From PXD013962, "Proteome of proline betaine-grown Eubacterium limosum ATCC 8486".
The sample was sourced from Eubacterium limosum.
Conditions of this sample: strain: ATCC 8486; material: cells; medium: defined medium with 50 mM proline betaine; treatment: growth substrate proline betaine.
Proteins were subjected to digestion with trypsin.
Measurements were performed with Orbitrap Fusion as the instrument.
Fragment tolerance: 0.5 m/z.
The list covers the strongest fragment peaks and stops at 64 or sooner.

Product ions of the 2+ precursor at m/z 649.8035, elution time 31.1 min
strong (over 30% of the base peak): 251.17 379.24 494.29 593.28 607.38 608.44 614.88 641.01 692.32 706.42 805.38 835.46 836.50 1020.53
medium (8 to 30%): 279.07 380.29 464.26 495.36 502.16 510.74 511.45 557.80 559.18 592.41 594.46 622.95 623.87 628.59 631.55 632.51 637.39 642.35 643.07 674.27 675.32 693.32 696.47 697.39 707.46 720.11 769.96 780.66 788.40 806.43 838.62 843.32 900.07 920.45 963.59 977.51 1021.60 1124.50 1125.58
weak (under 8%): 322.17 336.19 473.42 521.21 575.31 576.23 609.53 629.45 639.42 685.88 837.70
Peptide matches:
1. DYGQEVLDGFR (confidence 99%)
Mods: none | Elemental formula: C57H83N15O20 | Monoisotopic mass: 1297.5939 Da | Precursor error: -1.1 ppm | Cleavages seen: 10 of 10 | Source protein: Phosphomannomutase/phosphoglucomutase (B2M23_00885, A0AAC9QRH4) | Protein positions: 411-421 | Observed mass: 1297.592 Da
Peak assignments:
a2: 251.17
b2: 279.07
y2: 322.17
b3: 336.19
y3: 379.24
y3 M+1: 380.29
b4: 464.26
y8-H2O++: 473.42
y4: 494.29
y4 M+1: 495.36
y9++: 510.74
b5-H2O: 575.31
b5-NH3: 576.23
y10++: 592.41
b5: 593.28
b5 M+1: 594.46
y5: 607.38
y5 M+1: 608.44
precursor-H2O++: 641.01
b6-H2O: 674.27
b6-NH3: 675.32
b6: 692.32
b6 M+1: 693.32
y6: 706.42
y6 M+1: 707.46
b7-NH3: 788.40
b7: 805.38
b7 M+1: 806.43
y7: 835.46
y7 M+1: 836.50
b8: 920.45
y8: 963.59
b9: 977.51
y9: 1020.53
y9 M+1: 1021.60
b10: 1124.50
b10 M+1: 1125.58